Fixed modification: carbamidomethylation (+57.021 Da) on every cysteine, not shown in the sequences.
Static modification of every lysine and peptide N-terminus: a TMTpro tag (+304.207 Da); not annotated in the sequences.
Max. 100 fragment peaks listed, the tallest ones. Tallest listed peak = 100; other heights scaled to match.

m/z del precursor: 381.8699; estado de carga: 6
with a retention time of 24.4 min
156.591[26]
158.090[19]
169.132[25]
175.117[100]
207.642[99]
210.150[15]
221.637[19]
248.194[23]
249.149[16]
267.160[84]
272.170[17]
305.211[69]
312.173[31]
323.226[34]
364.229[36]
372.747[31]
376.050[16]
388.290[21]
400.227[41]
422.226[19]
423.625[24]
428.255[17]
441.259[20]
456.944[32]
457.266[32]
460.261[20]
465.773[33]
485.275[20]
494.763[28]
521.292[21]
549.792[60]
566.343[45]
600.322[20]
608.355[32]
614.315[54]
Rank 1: HLREEEEEGEKHR
How sure: 99%
Error: -11.0 ppm | Explained intensity: 47% | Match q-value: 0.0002 | From protein: Coiled-coil domain-containing protein 12 (CCDC12, Q8WUD4) | Position in protein: 43-55 | Species: Homo sapiens | Measured neutral mass: 2285.176 Da | Order not shown by the fragments: L2-E5, G9-E10
Fragment matches:
156.591: y2++
158.090: y1-NH3
175.117: y1
221.637: b1++
305.211: whole tag
312.173: y2
364.229: y3-NH3++
372.747: y3++
428.255: y4-H2O++
457.266: y5-NH3++
465.773: y5++
485.275: b5++
521.292: y6-H2O++
549.792: b6++
614.315: b7++

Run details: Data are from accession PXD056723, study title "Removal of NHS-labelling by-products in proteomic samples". Species in the dataset: Homo sapiens and Bos taurus. Sample conditions: strain: Expi293; material: cell line tryptic peptides; treatment: Tris quench. Protein digestion was performed with trypsin. Peptides were fragmented with HCD and the spectra were recorded on Orbitrap Ascend.